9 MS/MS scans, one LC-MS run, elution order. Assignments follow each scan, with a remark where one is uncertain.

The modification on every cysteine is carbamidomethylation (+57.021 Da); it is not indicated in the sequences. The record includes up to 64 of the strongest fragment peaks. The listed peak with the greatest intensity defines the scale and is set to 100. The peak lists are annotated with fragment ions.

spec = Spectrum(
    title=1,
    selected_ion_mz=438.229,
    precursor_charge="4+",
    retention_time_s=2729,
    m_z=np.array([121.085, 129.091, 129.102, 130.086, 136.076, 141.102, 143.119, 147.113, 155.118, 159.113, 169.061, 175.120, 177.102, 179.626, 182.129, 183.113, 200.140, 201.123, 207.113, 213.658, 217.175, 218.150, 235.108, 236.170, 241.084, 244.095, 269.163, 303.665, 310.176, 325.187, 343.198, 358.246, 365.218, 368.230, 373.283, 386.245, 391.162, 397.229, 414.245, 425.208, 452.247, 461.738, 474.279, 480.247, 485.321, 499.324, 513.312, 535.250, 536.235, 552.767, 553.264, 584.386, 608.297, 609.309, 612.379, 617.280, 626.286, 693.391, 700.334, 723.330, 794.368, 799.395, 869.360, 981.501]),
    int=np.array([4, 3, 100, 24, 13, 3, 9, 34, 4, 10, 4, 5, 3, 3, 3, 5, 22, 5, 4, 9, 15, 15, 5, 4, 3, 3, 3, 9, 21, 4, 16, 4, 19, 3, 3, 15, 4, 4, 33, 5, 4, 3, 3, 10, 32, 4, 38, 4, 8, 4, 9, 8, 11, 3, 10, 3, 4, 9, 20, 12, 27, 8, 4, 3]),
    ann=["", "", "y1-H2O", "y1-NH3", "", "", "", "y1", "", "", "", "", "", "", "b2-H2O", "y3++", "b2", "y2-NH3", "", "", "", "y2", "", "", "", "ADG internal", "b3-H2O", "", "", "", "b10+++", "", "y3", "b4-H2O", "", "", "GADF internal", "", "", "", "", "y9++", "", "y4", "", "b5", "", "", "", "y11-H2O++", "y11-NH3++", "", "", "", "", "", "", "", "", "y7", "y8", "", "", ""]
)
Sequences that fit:
1. AKSVLEEAKADGADFAK [99%]
Modified residues: none
Neutral mass: 1748.887 Da

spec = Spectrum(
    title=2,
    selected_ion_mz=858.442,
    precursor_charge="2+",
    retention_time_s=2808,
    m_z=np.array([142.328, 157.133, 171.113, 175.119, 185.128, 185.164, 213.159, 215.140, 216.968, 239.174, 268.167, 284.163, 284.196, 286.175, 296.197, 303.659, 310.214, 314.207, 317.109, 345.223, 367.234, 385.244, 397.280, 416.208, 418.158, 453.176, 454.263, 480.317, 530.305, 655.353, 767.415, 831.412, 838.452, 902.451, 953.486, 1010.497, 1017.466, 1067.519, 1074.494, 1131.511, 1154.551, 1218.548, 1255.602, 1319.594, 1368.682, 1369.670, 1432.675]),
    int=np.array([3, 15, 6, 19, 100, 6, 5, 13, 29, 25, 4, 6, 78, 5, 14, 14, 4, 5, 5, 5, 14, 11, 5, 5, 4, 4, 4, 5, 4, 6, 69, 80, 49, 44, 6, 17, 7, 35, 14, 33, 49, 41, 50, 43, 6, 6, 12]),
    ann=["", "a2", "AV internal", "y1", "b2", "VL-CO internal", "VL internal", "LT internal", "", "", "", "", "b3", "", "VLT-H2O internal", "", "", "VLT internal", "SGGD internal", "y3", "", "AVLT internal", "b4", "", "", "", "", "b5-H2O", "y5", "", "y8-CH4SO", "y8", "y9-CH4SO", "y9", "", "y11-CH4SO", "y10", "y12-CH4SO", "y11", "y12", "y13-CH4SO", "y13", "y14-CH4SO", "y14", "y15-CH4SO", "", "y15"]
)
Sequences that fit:
1. IAVLTSGGDAPGM[+15.9949]NAAVR [99%]
Modified residues: oxidation on M13
Neutral mass: 1714.869 Da

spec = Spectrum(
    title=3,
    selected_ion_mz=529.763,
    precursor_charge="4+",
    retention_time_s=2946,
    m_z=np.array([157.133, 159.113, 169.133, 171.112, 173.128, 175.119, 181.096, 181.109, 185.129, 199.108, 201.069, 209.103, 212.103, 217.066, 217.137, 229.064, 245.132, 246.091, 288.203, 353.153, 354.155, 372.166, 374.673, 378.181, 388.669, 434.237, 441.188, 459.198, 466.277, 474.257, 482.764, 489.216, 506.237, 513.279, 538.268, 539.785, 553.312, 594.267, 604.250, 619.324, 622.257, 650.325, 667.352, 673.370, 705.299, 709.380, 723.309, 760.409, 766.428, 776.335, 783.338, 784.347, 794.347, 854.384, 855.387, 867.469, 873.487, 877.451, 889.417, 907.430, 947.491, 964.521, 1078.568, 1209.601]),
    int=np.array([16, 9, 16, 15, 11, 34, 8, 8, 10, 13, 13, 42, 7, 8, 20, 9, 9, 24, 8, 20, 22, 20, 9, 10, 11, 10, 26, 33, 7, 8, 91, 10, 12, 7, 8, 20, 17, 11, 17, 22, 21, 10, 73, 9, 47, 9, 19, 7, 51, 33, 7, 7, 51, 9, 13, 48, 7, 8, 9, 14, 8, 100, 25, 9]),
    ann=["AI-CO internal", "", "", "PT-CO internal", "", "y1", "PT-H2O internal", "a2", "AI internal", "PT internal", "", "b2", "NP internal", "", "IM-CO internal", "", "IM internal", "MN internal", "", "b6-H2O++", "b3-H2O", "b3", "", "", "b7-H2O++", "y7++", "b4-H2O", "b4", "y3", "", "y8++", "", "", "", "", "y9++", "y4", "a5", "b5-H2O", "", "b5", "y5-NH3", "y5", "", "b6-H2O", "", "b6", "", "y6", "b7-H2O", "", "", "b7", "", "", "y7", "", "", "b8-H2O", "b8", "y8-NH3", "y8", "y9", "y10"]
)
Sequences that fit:
1. HAYSYTAIMNPTVNSYKR [99%]
Modified residues: none
Neutral mass: 2115.023 Da

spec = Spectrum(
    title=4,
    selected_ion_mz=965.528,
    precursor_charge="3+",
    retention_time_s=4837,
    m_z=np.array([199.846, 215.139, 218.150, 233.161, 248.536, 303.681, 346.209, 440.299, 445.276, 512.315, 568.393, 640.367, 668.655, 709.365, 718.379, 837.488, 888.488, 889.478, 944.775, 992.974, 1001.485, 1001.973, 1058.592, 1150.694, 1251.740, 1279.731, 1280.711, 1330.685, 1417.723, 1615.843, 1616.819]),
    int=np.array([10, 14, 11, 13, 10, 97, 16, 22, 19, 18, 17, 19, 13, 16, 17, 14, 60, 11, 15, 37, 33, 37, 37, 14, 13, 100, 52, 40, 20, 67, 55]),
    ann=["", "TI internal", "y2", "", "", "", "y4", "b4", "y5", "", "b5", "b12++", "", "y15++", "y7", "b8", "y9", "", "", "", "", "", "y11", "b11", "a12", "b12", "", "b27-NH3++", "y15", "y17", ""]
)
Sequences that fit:
1. RGLIKPGDTIVEPTSGNTGIGLSWVGAAK [90%]
Modified residues: none
Neutral mass: 2893.562 Da

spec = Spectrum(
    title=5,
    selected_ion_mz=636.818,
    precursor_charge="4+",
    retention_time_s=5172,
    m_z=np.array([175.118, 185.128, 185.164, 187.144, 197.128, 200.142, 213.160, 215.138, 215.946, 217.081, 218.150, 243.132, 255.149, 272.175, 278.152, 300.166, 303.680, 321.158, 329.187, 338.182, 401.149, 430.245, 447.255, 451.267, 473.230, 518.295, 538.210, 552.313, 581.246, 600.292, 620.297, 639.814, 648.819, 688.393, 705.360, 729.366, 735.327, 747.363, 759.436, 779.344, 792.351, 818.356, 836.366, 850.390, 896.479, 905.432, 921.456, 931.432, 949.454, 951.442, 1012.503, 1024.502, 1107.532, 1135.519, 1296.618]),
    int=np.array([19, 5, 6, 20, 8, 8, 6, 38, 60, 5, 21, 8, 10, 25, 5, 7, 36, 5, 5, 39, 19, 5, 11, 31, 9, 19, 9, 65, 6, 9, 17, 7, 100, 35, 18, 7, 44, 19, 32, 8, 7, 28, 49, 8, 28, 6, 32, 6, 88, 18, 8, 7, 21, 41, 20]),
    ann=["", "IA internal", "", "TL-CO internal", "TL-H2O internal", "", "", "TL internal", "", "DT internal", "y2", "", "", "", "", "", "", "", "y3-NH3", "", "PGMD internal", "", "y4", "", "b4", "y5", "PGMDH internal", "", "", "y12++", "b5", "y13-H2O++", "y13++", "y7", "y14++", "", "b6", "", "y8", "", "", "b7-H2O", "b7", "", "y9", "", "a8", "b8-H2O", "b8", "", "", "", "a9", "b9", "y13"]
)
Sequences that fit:
1. RMQGFDTLWLPGMDHAGIATQAK [99%]
Modified residues: none
Neutral mass: 2543.243 Da

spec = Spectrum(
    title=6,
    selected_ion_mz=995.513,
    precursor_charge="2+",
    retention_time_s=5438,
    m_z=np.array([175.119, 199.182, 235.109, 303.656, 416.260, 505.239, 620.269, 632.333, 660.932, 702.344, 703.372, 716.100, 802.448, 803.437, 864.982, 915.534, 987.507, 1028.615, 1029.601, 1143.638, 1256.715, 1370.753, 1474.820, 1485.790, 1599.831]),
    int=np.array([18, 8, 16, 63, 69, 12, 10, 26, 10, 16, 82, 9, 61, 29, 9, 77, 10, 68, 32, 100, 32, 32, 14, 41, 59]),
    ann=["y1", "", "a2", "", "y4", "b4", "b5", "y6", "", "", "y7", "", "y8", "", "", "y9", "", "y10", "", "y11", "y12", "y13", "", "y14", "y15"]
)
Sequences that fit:
1. DFKNDNLDILVATDVAAR [99%]
Modified residues: none
Neutral mass: 1989.011 Da

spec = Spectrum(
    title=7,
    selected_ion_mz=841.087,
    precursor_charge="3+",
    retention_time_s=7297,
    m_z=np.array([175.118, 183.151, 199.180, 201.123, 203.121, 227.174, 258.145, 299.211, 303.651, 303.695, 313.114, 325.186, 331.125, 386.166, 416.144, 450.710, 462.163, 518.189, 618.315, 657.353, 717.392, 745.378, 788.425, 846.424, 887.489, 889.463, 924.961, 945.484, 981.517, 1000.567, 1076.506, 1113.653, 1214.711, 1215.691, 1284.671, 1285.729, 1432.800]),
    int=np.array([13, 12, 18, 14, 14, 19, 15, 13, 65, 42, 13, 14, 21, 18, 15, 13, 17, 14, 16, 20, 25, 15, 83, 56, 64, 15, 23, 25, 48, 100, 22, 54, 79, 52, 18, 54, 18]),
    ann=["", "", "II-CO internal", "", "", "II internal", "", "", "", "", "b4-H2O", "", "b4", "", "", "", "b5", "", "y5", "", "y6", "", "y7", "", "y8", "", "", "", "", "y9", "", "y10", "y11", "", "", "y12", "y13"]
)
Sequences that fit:
1. GASDMVLADDNFATIIVAVEEGRK [90%]
Modified residues: none
Neutral mass: 2520.239 Da

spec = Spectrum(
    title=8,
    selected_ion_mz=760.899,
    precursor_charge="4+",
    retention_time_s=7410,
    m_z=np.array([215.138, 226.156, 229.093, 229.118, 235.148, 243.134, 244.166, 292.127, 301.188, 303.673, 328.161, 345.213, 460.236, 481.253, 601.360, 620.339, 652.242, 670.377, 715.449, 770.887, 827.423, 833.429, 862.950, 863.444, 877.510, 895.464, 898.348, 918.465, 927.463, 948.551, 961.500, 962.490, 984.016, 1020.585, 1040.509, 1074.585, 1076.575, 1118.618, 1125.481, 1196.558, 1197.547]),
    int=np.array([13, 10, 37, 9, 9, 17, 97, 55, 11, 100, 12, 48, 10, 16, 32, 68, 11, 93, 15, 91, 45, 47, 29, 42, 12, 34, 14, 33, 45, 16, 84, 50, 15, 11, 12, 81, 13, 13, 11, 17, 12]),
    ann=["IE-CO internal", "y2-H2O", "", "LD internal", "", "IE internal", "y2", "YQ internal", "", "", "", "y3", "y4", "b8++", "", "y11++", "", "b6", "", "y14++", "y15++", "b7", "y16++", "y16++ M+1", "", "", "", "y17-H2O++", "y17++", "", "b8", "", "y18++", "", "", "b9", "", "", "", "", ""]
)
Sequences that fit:
1. KIEEAVYQLLEALGEDPNREGLLDTPK [90%]
Modified residues: none
Neutral mass: 3039.567 Da

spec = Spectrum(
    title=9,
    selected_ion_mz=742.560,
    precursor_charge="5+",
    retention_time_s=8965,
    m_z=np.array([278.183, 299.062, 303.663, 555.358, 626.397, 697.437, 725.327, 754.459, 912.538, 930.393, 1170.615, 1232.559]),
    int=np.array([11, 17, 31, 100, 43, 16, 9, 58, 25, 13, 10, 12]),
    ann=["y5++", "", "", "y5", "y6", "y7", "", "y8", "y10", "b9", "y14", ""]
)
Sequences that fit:
1. AAEESEEALTEALTGADMVFITAGMGGGSGTGAAPVIAR [60%]
Neutral mass: 3707.764 Da

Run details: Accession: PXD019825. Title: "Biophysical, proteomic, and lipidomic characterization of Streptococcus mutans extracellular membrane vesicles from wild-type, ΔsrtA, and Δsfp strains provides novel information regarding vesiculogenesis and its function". The biological source of the sample is Streptococcus mutans serotype C. Protein cleavage by trypsin. The spectra were recorded on Q Exactive HF.